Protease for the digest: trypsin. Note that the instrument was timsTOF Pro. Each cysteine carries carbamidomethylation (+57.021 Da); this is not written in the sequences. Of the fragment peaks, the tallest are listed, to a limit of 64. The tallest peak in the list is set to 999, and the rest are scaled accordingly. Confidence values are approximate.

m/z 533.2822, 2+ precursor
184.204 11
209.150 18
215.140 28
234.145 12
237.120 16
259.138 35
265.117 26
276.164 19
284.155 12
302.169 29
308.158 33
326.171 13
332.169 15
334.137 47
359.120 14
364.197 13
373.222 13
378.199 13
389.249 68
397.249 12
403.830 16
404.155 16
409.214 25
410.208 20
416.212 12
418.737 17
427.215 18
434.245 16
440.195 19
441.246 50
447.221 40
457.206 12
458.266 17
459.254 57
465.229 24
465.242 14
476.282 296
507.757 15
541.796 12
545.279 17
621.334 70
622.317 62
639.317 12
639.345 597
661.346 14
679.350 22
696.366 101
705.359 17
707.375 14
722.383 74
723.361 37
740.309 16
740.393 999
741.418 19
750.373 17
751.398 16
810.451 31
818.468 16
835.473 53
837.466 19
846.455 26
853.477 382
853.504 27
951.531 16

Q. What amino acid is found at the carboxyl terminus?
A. R (arginine).

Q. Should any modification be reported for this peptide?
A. None.

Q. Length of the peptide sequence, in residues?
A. Number of residues: 9.

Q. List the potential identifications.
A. DPLTYSITR [99%]

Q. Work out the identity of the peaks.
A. 215.140 int LT, 259.138 y(2)-NH3, 265.117 int TY, 276.164 y(2), 302.169 int SIT, 308.158 b(3)-H2O, 326.171 b(3), 378.199 int LTY, 389.249 y(3), 427.215 b(4), 458.266 y(4)-H2O, 459.254 y(4)-NH3, 476.282 y(4), 621.334 y(5)-H2O, 622.317 y(5)-NH3, 639.345 y(5), 722.383 y(6)-H2O, 723.361 y(6)-NH3, 740.393 y(6), 835.473 y(7)-H2O, 853.477 y(7)

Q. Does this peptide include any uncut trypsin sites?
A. None were missed.

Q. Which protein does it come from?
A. Kininogen (LOC106584303, A0A1S3PBB7, Salmo salar), residues 163 to 171 (shared; other genes: 3).

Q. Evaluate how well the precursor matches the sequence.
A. The deviation from the calculated m/z of 533.2824 is -0.4 ppm.